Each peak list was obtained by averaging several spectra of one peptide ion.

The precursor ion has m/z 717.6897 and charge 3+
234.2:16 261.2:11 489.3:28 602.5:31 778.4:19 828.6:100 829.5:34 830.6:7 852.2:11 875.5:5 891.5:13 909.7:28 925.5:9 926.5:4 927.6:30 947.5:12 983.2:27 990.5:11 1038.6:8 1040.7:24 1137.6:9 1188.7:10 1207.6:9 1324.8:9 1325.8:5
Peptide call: WFDTNYHFIVPELGPSTK [0.99]
Modified residues: none | Molecular formula: C103H143N23O28 | Calculated mass: 2150.0473 Da | Explained intensity: 74% | Bond coverage: 9 of 17 | Residues the ladder does not order: T4-Y6, H7-F8, P11-E12, G14-K18
Peaks accounted for: y5 = 489.3, y6 = 602.5, y8 = 828.6, y8 M+1 = 829.5, y15²⁺ = 852.2, y16²⁺ = 909.7, y9 = 927.6, b7-NH3 = 947.5, y17²⁺ = 983.2, y10 = 1040.7, b9-NH3 = 1207.6, y12 = 1324.8, y12 M+1 = 1325.8

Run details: This sample is of Zea mays origin. Fragmented using HCD. Fragment masses are of low resolution, good to about 0.5 m/z.